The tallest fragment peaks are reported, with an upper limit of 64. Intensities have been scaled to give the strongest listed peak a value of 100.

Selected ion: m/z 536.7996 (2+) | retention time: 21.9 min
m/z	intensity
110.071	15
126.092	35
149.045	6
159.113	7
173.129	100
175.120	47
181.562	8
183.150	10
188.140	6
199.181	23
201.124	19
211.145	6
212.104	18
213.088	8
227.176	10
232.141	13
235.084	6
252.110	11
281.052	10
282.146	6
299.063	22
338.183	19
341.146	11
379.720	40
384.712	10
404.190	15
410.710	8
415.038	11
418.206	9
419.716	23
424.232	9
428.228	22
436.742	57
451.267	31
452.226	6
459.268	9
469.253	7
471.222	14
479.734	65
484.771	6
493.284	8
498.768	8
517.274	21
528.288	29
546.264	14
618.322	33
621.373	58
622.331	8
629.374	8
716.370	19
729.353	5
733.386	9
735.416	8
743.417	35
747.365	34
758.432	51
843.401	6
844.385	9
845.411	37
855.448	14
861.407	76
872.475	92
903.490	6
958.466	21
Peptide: SINHK(ac)IYR (prob. 99%)
Modified residues: acetylation on K5
Chemical formula: C48H77N15O13
Theoretical neutral mass: 1071.5825 Da
Error: +2.0 ppm
Share of listed intensity explained: 50%
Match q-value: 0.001
Protein match: Large ribosomal subunit protein uL3 (RPL3, P14126)
Termini: one end was not made by the enzyme
Assignments:
110.071,imm H
126.092,imm K(ac)-NH3
173.129,a2+
175.120,y1+
201.124,b2+
252.110,NH internal
338.183,y2+
379.720,y5++
424.232,a4+
428.228,y6-NH3++
436.742,y6++
451.267,y3+
452.226,b4+
484.771,y7-NH3++
493.284,y7++
528.288,p-NH3++
621.373,y4+
622.331,b5+
735.416,b6+
758.432,y5+
855.448,y6-NH3+
872.475,y6+

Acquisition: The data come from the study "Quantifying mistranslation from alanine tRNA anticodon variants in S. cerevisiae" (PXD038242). The biological material was derived from Saccharomyces cerevisiae. The sample: material: cells; medium: medium lacking leucine and uracil. Proteins were subjected to digestion with trypsin. Which instrument and fragmentation? Orbitrap Eclipse and HCD.